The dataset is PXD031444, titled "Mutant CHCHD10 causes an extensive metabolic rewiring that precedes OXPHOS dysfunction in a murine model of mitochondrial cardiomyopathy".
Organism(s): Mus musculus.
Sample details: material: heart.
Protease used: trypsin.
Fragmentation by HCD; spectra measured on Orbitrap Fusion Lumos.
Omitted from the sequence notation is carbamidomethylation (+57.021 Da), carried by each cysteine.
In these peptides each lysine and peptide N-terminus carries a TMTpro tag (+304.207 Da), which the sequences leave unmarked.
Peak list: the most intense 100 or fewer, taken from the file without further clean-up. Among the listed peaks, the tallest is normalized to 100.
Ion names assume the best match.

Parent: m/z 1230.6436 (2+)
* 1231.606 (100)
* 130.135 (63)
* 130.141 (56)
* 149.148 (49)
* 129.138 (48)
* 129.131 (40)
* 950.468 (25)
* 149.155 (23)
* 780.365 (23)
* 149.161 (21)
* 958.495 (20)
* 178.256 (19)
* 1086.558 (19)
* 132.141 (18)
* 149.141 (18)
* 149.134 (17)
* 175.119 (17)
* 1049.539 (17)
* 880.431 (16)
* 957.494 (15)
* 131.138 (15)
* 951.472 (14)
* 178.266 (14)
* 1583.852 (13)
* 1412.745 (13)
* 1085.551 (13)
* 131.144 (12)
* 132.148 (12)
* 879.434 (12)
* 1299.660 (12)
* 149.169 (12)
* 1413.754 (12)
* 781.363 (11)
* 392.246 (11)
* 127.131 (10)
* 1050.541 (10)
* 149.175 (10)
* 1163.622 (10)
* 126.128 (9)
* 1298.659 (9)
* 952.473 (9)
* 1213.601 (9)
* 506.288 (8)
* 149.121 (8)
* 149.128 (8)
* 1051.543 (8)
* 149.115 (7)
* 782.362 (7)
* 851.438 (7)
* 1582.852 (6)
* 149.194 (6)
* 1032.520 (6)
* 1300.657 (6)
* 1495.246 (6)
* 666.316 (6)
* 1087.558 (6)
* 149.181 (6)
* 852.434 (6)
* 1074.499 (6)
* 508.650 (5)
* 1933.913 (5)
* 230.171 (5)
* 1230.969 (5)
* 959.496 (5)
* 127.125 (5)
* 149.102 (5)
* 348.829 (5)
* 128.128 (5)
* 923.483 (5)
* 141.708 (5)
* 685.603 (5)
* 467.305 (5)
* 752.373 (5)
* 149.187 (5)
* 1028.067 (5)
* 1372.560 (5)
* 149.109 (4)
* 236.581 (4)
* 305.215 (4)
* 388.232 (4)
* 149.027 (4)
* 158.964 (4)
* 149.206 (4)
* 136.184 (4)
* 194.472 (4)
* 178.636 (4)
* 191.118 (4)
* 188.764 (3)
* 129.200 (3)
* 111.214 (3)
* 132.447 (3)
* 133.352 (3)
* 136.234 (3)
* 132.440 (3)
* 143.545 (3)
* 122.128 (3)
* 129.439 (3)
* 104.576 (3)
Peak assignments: 175.119 y1; 957.494 y10; 1085.551 y12; 1298.659 y14; 392.246 b1; 506.288 b2; 666.316 b3; 780.365 b4; 879.434 b5; 950.468 b6; 1049.539 b7; 1032.520 b7-NH3; 851.438 a5; 305.215 tag ion; 126.128 reporter ion; 127.125 reporter ion; 127.131 reporter ion; 128.128 reporter ion; 129.131 reporter ion; 129.138 reporter ion; 130.135 reporter ion; 130.141 reporter ion; 131.138 reporter ion; 131.144 reporter ion; 132.141 reporter ion; 132.148 reporter ion; 781.363 b4+i; 782.362 b4+2i; 852.434 a5+i; 951.472 b6+i; 952.473 b6+2i; 1050.541 b7+i; 1051.543 b7+2i; 1299.660 y14+i; 1300.657 y14+2i
Peptide call: SNCNVAVINVGAPAAGMNAAVR
Probability: 99%
PTMs: only the fixed ones; Molecular formula: C96[13C]7H175N31[15N]2O32S2; Error: +1.2 ppm; Share of listed intensity explained: 48%; Backbone bonds with an ion: 11 of 21; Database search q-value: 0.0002; Protein: ATP-dependent 6-phosphofructokinase, platelet type (Pfkp, Q9WUA3); Residues: 408-429; Organism: Mus musculus; Residues the ladder does not order: N9-V10, G11-A12, P13-V21